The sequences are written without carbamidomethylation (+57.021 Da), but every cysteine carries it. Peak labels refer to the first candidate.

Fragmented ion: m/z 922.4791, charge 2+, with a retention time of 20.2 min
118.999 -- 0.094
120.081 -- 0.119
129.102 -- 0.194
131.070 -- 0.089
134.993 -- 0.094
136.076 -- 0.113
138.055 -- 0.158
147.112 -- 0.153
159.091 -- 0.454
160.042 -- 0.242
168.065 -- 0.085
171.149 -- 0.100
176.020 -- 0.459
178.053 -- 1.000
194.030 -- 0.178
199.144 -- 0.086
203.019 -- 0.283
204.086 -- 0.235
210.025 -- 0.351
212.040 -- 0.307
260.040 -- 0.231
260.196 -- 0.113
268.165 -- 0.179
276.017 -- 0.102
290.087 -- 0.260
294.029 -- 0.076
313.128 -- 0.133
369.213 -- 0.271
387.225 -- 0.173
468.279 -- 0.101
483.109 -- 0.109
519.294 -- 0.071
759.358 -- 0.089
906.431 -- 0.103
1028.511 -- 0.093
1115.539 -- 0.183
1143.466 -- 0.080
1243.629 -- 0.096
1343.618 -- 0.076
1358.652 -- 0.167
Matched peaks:
147.112 → y1
260.196 → y2
519.294 → y4
1028.511 → y9
1115.539 → y10
1243.629 → y11
1358.652 → y12
387.225 → b4
129.102 → y1-18
268.165 → b3-18
369.213 → b4-18
468.279 → b5-18
136.076 → imm. Y
Best match: ATLTVDKSSSTAYMQLK (0.99)
Calculated mass: 1842.9397 Da
Precursor mass error: +2.1 ppm
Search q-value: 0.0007
Stretches of unproven order: A1-T4, S9-Y13, M14-Q15

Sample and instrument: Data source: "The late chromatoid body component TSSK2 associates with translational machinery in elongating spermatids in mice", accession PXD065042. Sample origin: Mus musculus. Recorded for this sample: strain: C57BL/6; material: testis lysate; treatment: control mouse IgG immunoprecipitation; extract: co-immunoprecipitation on Protein G beads. Cleavage enzyme: trypsin. The fragmentation method was HCD, and the measurements were made on Q Exactive HF.